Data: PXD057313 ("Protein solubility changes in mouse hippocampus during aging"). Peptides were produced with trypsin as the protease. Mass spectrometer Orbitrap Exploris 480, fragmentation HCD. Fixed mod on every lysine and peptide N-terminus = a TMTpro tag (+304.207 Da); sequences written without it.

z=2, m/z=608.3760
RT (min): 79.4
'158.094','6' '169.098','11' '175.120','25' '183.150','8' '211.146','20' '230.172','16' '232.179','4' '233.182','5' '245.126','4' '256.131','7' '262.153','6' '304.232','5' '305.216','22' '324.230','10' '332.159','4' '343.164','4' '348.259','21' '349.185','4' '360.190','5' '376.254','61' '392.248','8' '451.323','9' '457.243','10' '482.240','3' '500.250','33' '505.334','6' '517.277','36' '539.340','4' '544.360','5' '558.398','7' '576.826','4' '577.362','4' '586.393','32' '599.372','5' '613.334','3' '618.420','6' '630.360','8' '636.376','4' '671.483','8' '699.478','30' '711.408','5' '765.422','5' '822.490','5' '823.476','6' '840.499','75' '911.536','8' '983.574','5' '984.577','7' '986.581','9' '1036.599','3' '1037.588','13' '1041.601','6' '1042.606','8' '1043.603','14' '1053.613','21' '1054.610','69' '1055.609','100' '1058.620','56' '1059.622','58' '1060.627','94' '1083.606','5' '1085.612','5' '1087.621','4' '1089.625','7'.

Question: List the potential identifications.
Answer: APLIPASSR
P(correct): 0.99

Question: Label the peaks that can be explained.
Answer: 158.094 [y_1-NH3], 175.120 [y_1], 245.126 [y_2-NH3], 256.131 [int PAS], 262.153 [y_2], 305.216 [intact tag], 324.230 [int PLI], 332.159 [y_3-NH3], 343.164 [int PASS], 348.259 [a_1], 349.185 [y_3], 376.254 [b_1], 500.250 [y_5-NH3], 517.277 [y_5], 558.398 [a_3], 586.393 [b_3], 599.372 [precursor-H2O^2+], 613.334 [y_6-NH3], 630.360 [y_6], 671.483 [a_4], 699.478 [b_4], 822.490 [y_8-H2O], 823.476 [y_8-NH3], 840.499 [y_8]